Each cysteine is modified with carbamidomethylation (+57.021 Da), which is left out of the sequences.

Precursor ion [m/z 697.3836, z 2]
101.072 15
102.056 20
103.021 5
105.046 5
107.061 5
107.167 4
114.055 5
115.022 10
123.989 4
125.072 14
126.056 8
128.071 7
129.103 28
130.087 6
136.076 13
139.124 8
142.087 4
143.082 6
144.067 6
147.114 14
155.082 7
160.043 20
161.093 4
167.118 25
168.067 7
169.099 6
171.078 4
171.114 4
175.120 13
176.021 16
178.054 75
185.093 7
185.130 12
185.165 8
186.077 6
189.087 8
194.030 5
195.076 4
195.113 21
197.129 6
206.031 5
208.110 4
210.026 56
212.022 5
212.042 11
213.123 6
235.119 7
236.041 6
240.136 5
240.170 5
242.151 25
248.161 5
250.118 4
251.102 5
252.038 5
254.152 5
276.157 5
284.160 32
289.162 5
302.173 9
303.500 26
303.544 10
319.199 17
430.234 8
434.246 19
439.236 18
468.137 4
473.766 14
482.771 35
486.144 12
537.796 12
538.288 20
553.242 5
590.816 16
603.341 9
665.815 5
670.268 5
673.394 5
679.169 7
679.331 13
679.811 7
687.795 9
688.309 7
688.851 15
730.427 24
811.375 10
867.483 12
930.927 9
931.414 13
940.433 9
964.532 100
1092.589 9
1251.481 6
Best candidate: STIQPHGGTLINR (0.99)
Molecular formula: C59H100N20O19 | Mass error: +3.8 ppm | Matched intensity: 31% | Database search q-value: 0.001 | From protein: Sulfate adenylyltransferase (sat, A0ABT6T9I5)
Peaks accounted for:
101.07	immonium Q
161.09	a2+
171.08	b2-H2O+
175.12	y1+
189.09	b2+
284.16	b3-H2O+
289.16	y2+
302.17	b3+
430.23	b4+
434.25	y8++
473.77	y9-H2O++
482.77	y9++
537.80	y10-H2O++
538.29	y10-NH3++
603.34	y11++
673.39	y6+
730.43	y7+
867.48	y8+
964.53	y9+
1092.59	y10+

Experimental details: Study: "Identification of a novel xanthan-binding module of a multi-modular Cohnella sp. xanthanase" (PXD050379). Taxon: Cohnella sp. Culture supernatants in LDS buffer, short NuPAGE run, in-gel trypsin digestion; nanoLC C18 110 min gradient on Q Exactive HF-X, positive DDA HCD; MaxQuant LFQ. Conditions of this sample: strain: 56 VKM B-36720; genome: JAZDQE000000000; material: culture supernatant (secretome); extract: in-gel tryptic digest. The peptides result from digestion with trypsin. Fragmentation technique: HCD.